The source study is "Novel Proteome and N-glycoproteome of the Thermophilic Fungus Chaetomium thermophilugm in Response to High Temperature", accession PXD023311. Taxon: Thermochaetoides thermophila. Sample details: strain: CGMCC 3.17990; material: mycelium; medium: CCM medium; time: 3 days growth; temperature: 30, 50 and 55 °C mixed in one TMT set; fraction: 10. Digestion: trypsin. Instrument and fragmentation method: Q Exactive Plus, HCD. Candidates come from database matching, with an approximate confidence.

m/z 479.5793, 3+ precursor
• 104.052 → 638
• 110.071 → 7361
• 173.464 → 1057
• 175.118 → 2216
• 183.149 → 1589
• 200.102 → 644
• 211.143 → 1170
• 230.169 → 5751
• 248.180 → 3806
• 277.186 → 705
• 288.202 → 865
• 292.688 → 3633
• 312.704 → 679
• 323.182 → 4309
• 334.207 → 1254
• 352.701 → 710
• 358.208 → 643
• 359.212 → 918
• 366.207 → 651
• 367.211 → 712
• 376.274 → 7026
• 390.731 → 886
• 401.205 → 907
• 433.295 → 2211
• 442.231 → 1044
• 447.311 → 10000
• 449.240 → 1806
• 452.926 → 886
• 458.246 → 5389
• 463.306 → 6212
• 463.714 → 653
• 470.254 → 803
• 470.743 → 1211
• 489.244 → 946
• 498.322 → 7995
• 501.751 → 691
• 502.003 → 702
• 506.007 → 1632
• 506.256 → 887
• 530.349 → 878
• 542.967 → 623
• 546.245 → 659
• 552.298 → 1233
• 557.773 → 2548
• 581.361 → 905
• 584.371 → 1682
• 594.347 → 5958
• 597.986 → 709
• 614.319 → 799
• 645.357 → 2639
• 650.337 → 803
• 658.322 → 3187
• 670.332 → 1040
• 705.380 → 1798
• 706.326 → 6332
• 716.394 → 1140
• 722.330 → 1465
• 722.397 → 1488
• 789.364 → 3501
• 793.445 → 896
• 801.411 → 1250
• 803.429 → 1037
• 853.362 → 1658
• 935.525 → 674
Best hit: [+229.1629]-EMTDM[+15.9949]HAK[+229.1629] 0.50; else [+229.1629]-EM[+15.9949]TDMHAK[+229.1629] 0.50
Localization is not certain.
Protein match: GTPase-activating protein for-like protein (CTHT_0033600, G0S5U0)
Measured neutral mass: 1435.716 Da
Ion assignments, assuming the first: 376.27 y1 +K[+229.1629], 447.31 y2 +A, 584.37 y3 +H, 292.69 y3^2+, 366.21 y4^2+ +M[+15.9949], 359.21 b1 +[+229.1629]-E, 706.33 b4 +MTD, 853.36 b5 +M[+15.9949], 334.21 y4-CH4SO^2+, 789.36 b5-CH4SO, 458.25 precursor-CH4SO^3+, 104.05 imm. M, 110.07 imm. H, 230.17 cleaved tag